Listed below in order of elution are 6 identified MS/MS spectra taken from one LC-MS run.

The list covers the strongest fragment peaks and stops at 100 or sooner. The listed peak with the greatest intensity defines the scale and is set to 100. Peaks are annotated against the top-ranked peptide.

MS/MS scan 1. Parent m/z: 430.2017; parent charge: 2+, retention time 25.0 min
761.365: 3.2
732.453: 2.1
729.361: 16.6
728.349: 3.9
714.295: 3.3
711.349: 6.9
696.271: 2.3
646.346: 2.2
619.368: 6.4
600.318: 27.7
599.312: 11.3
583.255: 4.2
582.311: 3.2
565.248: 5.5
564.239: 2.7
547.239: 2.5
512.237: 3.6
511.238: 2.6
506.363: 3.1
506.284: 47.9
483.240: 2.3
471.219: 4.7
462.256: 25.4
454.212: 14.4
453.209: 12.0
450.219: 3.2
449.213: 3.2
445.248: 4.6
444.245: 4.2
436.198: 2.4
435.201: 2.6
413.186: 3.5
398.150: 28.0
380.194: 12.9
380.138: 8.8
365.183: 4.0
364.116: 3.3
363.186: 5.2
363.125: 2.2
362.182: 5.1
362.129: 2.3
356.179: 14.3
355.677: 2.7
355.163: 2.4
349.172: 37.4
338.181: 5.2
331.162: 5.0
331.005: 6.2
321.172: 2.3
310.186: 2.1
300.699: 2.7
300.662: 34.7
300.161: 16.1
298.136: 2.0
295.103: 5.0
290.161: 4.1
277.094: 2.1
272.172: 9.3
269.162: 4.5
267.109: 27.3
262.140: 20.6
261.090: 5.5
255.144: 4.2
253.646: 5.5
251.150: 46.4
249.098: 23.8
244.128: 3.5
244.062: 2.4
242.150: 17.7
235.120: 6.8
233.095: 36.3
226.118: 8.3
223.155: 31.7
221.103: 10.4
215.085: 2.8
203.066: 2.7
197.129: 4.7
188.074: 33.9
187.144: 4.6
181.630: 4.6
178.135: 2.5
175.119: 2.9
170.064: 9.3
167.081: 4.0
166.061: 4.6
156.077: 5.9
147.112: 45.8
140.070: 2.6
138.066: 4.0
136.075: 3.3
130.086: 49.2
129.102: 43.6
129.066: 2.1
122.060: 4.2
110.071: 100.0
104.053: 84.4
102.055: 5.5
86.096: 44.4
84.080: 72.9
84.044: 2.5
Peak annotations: y1 +K at 147.112 | y2 +D at 262.140 | y3 +S at 349.172 | y4 +L at 462.256 | y5 +H at 599.312 | y5 2+ at 300.161 | b2 +ME at 261.090 | b3 +H at 398.150 | b4 +L at 511.238 | y1-H2O at 129.102 | y1-NH3 at 130.086 | y2-H2O at 244.128 | y3-H2O at 331.162 | y4-H2O at 444.245 | y6-H2O 2+ at 355.677 | b3-H2O at 380.138 | a2 at 233.095 | a4 at 483.240 | internal SD at 203.066 | internal HL-CO at 223.155 | internal EH-H2O at 249.098 | internal HL at 251.150 | internal EH at 267.109 | internal HLS at 338.181 | internal EHL-H2O at 362.182 | internal EHL at 380.194 | internal HLSD at 453.209 | Imm-E-H2O at 84.044 | Imm-K-NH3 at 84.080 | Imm-L/I at 86.096 | Imm-E at 102.055 | Imm-M at 104.053 | Imm-H at 110.071
Best match: MEHLSDK 0.99
PTMs: none | Precursor error: -2.0 ppm | Observed mass: 858.389 Da

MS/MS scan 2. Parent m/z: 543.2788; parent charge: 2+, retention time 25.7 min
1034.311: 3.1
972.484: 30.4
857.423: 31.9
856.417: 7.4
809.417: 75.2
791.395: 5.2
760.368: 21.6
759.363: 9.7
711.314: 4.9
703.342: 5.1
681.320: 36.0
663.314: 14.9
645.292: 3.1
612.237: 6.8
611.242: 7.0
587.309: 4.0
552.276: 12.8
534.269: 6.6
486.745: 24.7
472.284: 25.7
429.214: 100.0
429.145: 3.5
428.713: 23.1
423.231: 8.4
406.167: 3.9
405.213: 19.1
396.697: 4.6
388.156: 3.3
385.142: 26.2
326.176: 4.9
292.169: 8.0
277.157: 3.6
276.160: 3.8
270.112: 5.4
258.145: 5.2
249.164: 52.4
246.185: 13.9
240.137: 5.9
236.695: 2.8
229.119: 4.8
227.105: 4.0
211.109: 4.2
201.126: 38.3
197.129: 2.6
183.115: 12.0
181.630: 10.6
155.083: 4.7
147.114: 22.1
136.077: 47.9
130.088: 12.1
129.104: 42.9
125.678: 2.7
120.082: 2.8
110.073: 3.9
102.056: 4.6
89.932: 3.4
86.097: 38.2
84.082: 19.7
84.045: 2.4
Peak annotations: y1 +K at 147.114 | y2 +E at 276.160 | y3 +F at 423.231 | y4 +E at 552.276 | y5 +E at 681.320 | y6 +K at 809.417 | y6 2+ at 405.213 | y7 +Y at 972.484 | y7 2+ at 486.745 | b2 +LY at 277.157 | y1-H2O at 129.104 | y1-NH3 at 130.088 | y4-H2O at 534.269 | y5-H2O at 663.314 | y6-NH3 2+ at 396.697 | a2 at 249.164 | internal YK at 292.169 | internal EEF-H2O at 388.156 | internal EEF at 406.167 | Imm-E-H2O at 84.045 | Imm-K-NH3 at 84.082 | Imm-L/I at 86.097 | Imm-E at 102.056 | Imm-F at 120.082 | Imm-Y at 136.077
Best match: LYKEEFEK 0.99
PTMs: none | Precursor error: -0.9 ppm | Observed mass: 1084.543 Da

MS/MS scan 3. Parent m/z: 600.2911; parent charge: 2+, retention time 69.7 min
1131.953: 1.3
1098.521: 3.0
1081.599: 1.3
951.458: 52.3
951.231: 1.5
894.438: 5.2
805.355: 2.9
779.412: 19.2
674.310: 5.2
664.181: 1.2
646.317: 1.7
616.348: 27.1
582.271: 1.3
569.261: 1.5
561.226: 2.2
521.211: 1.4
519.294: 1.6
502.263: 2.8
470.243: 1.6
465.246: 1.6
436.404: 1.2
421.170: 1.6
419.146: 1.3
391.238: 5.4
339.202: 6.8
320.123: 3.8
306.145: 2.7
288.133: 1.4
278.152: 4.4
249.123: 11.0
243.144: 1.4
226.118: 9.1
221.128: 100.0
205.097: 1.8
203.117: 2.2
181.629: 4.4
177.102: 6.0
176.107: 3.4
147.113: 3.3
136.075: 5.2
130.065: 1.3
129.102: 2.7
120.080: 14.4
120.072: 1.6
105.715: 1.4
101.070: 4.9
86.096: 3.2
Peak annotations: y1 +K at 147.113 | y2 +M at 278.152 | y3 +I at 391.238 | y4 +Q at 519.294 | y5 +P at 616.348 | y6 +Y at 779.412 | y7 +D at 894.438 | y8 +G at 951.458 | y9 +F at 1098.521 | b2 +TF at 249.123 | b3 +G at 306.145 | b4 +D at 421.170 | y1-H2O at 129.102 | y4-NH3 at 502.263 | b3-H2O at 288.133 | a2 at 221.128 | internal FG-CO at 177.102 | internal FG at 205.097 | internal PQ at 226.118 | internal FGD at 320.123 | internal PQI at 339.202 | internal PQIM at 470.243 | Imm-L/I at 86.096 | Imm-Q at 101.070 | Imm-F at 120.080 | Imm-Y at 136.075
Best match: TFGDYPQIMK 0.99
PTMs: none | Precursor error: -1.3 ppm | Observed mass: 1198.568 Da

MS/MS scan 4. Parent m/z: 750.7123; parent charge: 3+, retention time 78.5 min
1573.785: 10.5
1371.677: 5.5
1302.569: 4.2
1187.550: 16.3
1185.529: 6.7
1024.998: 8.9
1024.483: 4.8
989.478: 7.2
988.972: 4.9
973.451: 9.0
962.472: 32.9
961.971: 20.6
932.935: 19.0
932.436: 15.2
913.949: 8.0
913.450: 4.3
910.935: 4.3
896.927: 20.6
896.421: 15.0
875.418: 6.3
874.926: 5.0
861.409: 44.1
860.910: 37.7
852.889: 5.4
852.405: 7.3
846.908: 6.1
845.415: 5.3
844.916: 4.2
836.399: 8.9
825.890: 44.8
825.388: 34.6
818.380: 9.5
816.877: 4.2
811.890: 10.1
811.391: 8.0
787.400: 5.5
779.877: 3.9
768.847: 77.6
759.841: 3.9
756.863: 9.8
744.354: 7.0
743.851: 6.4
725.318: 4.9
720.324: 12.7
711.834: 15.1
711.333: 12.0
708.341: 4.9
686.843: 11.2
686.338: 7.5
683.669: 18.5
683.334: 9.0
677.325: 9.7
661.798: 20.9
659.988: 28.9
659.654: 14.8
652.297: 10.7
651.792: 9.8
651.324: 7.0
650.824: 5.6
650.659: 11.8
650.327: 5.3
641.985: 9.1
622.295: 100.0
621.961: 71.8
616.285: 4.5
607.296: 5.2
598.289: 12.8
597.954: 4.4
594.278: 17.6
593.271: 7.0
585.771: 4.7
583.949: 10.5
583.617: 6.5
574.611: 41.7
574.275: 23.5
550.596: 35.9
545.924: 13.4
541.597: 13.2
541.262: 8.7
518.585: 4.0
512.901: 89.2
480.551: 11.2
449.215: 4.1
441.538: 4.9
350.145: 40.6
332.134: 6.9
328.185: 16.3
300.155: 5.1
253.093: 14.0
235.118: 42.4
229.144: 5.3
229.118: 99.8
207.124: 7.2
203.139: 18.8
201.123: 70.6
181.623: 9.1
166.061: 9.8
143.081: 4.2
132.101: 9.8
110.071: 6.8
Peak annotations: y1 +L at 132.101 | y2 +A at 203.139 | y15 at 1573.785 | y15 2+ at 787.400 | y16 2+ +D at 844.916 | y17 2+ +H at 913.450 | y18 2+ +P at 961.971 | b2 +DI at 229.118 | b3 +V at 328.185 | b6 +PHD at 677.325 | b12 2+ at 650.824 | b14 2+ +PD at 756.863 | b15 2+ +H at 825.388 | b16 2+ +V at 874.926 | b17 2+ +D at 932.436 | b18 2+ +L at 988.972 | b19 2+ +A at 1024.483 | y16-NH3 2+ at 836.399 | b15-NH3 2+ at 816.877 | a2 at 201.123 | internal DLA at 300.155 | internal PHD at 350.145 | internal VPHD at 449.215 | Imm-H at 110.071 | b12 2+ iso1 at 651.324 | b15 2+ iso1 at 825.890 | y16 2+ iso1 at 845.415 | y17 2+ iso1 at 913.949 | b17 2+ iso1 at 932.935 | y18 2+ iso1 at 962.472 | b18 2+ iso1 at 989.478
Best match: DIVPHDPNGQARPDHVDLAAL 0.99
PTMs: none | Precursor error: -1.7 ppm | Observed mass: 2249.115 Da

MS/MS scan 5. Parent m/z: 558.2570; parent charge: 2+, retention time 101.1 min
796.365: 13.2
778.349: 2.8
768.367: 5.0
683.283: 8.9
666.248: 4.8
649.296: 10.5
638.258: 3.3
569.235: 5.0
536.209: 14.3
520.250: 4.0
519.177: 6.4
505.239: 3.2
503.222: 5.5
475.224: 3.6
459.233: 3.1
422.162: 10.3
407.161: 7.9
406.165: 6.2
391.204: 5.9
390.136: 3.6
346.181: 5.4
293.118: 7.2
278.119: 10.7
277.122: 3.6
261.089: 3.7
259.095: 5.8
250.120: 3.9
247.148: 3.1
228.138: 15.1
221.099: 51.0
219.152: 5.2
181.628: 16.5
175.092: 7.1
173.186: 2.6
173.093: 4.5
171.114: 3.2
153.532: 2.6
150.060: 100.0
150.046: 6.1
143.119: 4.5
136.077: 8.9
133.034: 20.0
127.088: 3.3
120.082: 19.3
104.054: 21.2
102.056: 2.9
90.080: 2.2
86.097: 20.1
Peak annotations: y1 +M at 150.060 | y2 +A at 221.099 | b2 +IN at 228.138 | b3 +Y at 391.204 | b4 +E at 520.250 | b5 +E at 649.296 | b6 +F at 796.365 | b4-NH3 at 503.222 | b6-H2O at 778.349 | a6 at 768.367 | internal VA-CO at 143.119 | internal VA at 171.114 | internal FV-CO at 219.152 | internal FV at 247.148 | internal EE at 259.095 | internal EF at 277.122 | internal NY at 278.119 | internal YE at 293.118 | internal EEF at 406.165 | internal NYE at 407.161 | internal YEE at 422.162 | internal EEFV at 505.239 | internal NYEE at 536.209 | internal YEEF at 569.235 | Imm-L/I at 86.097 | Imm-E at 102.056 | Imm-M at 104.054 | Imm-F at 120.082 | Imm-Y at 136.077
Best match: INYEEFVAM 0.99
PTMs: none | Precursor error: -0.9 ppm | Observed mass: 1114.499 Da

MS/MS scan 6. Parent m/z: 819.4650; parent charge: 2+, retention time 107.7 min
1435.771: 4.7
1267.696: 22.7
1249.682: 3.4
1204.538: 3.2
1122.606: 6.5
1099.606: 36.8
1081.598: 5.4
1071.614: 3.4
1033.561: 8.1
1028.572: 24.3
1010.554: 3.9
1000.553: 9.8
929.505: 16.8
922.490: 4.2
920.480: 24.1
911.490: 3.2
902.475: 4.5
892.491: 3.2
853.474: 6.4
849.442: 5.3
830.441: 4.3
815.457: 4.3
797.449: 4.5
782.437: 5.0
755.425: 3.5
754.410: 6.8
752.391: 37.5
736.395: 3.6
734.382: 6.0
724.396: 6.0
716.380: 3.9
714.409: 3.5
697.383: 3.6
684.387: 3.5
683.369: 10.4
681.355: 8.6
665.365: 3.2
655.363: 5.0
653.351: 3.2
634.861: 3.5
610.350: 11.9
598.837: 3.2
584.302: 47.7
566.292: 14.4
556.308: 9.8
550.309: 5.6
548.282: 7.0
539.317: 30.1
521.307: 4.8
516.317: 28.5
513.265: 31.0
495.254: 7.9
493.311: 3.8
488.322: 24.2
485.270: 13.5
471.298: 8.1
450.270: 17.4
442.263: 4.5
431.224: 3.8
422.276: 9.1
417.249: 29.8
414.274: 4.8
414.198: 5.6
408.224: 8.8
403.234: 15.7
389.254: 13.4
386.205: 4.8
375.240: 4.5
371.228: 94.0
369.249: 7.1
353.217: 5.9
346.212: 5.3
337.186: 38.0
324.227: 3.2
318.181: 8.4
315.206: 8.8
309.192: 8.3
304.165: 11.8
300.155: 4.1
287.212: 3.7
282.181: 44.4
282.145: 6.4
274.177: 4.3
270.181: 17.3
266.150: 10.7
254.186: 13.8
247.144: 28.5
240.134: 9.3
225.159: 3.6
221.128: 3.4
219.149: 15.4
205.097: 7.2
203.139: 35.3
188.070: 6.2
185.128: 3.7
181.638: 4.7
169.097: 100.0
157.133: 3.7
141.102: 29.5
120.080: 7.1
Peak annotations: y2 +IA at 203.139 | y3 +A at 274.177 | y4 +P at 371.228 | y5 +A at 442.263 | y6 +P at 539.317 | y7 +A at 610.350 | y13 at 1122.606 | b2 +VF at 247.144 | b3 +V at 346.212 | b4 +G at 403.234 | b5 +L at 516.317 | b7 +PT at 714.409 | b8 +T at 815.457 | b10 +GG at 929.505 | b11 +V at 1028.572 | b12 +A at 1099.606 | b14 +PA at 1267.696 | b16 +PA at 1435.771 | y2-H2O at 185.128 | y4-H2O at 353.217 | b8-H2O at 797.449 | b10-H2O at 911.490 | b11-H2O at 1010.554 | b12-H2O at 1081.598 | b14-H2O at 1249.682 | a2 at 219.149 | a4 at 375.240 | a5 at 488.322 | a12 at 1071.614 | internal APA at 240.134 | internal PAP at 266.150 | internal VGL at 270.181 | internal PTT-H2O at 282.145 | internal PAI at 282.181 | internal PTT at 300.155 | internal FVG at 304.165 | internal APAP at 337.186 | internal PTTGG at 414.198 | internal FVGL at 417.249 | internal PAPAI at 450.270 | internal PTTGGV at 513.265 | Imm-F at 120.080
Best match: VFVGLPTTGGVAPAPAIA 0.99
PTMs: none | Precursor error: -2.1 ppm | Protein: Mitochondrial phosphate carrier protein 3, mitochondrial (MPT3, Q9FMU6) | Taxon: Arabidopsis thaliana | Observed mass: 1636.915 Da

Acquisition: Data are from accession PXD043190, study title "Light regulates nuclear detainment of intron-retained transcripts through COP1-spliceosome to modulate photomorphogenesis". The sample was prepared from Arabidopsis thaliana. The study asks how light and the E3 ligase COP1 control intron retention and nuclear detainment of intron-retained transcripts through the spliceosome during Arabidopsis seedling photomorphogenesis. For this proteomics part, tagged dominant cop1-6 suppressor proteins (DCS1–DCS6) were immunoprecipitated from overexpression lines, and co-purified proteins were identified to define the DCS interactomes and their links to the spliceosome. Conditions of this sample: genotype: DCS2 overexpression (YFP tag); treatment: immunoprecipitation bait DCS2 (YFP tag). Enzymatic digestion was performed using trypsin. MS instrument: Orbitrap Fusion | fragmentation: HCD.